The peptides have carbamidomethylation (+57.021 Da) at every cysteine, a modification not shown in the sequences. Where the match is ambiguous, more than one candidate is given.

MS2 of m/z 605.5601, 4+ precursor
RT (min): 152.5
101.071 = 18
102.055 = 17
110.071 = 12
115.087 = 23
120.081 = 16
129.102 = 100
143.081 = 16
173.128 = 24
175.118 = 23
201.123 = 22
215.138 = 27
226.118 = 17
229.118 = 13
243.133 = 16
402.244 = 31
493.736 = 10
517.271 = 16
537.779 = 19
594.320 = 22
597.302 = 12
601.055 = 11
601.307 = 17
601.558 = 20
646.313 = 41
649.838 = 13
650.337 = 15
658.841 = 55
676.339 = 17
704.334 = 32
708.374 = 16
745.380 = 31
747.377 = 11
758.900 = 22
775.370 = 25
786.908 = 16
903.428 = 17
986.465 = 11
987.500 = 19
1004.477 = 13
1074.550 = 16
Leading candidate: AAERFEAQTVELSNKVEDLNR [99%]
Modifications: none
Formula: C102H167N31O37
Theoretical neutral mass: 2418.2139 Da
Intensity explained: 82%
Backbone bonds with an ion: 13 of 20
Ions assigned: 658.841 is y11^2, 646.313 is y5, 704.334 is b6, 745.380 is y6, 402.244 is y3, 215.138 is internal EL-28, 775.370 is b7, 173.128 is internal TV-28, 115.087 is a2, 175.118 is y1, 594.320 is y10^2, 201.123 is internal TV, 758.900 is y13^2, 601.558 is precursor-17^4 isotope, 987.500 is y17-18^2, 537.779 is y9^2, 101.071 is immonium Q, 102.055 is immonium E, 676.339 is a6, 601.307 is precursor-17^4, 903.428 is b8, 143.081 is b2, 1074.550 is y9, 517.271 is y4, 120.081 is immonium F, 243.133 is internal EL, 708.374 is y12^2, 650.337 is y11-18^2 isotope, 649.838 is y11-18^2, 229.118 is internal VE, 1004.477 is b9, 986.465 is b9-18, 601.055 is precursor-18^4, 747.377 is a7, 493.736 is b9-18^2

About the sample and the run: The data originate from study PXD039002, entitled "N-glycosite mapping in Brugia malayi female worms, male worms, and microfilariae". Species sampled: Brugia malayi. Proteolysis: trypsin. The peptides were measured on Q Exactive.